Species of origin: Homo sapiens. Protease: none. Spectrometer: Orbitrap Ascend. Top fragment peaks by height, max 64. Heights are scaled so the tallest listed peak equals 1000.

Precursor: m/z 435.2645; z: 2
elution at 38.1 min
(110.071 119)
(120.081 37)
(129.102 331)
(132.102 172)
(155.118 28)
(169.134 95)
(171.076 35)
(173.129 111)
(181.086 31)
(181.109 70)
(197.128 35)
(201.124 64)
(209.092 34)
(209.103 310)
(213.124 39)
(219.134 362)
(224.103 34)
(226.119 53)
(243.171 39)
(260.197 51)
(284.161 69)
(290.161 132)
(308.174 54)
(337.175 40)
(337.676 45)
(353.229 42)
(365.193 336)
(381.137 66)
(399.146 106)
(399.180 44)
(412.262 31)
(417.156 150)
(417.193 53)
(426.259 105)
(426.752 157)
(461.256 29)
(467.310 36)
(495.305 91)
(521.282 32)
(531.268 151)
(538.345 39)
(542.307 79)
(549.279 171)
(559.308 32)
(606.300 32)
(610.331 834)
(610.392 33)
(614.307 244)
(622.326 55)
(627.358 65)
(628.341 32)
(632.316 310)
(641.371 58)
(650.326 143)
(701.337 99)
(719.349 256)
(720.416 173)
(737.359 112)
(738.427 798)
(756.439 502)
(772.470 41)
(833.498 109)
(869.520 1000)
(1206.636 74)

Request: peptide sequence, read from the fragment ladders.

Precursor (2+) at m/z 435.2645: neutral mass 868.514 Da.

Take water plus a proton (19.018) as the start and read the y series from the C-terminus:
y1 132.102: +113.084 = L/I
y2 260.197: +128.095 = K
y ion 772.470: +512.273 = unidentified residues
Remainder from the last y ion to MH+: 97.05 = P

The b ladder begins at 1.007 (a proton) and is read from the N-terminus:
b2 197.128: +196.121 = possibly P + V (order not shown)
b3 353.229: +156.101 = R
b5 495.305: +142.076 = perhaps A + A
b6 610.331: +115.026 = D
b7 738.427: +128.096 = K
End of the b ladder to MH+ - H2O: 113.08 = L/I

b 197.128 plus y 772.470 differs from the neutral mass plus two protons by 99.07 = V

Combined: PVR[142.076]DKL. These steps give only the mass of each gap. L is written for L/I.

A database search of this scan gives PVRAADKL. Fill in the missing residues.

142.076 Da is AA, whose residues add up to 142.074.
Its calculated mass is 868.513 Da, and the precursor gives 868.514.

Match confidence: 95%
Peak labels:
- y1+, 132.10
- y2+, 260.20
- y7+, 772.47
- b2+, 197.13
- b3+, 353.23
- b5+, 495.31
- b6+, 610.33
- b7+, 738.43
- y2-NH3+, 243.17
- b7-H2O+, 720.42
- a2+, 169.13
- a5+, 467.31
- prec-H2O++, 426.26
- prec-NH3++, 426.75
- prec+, 869.52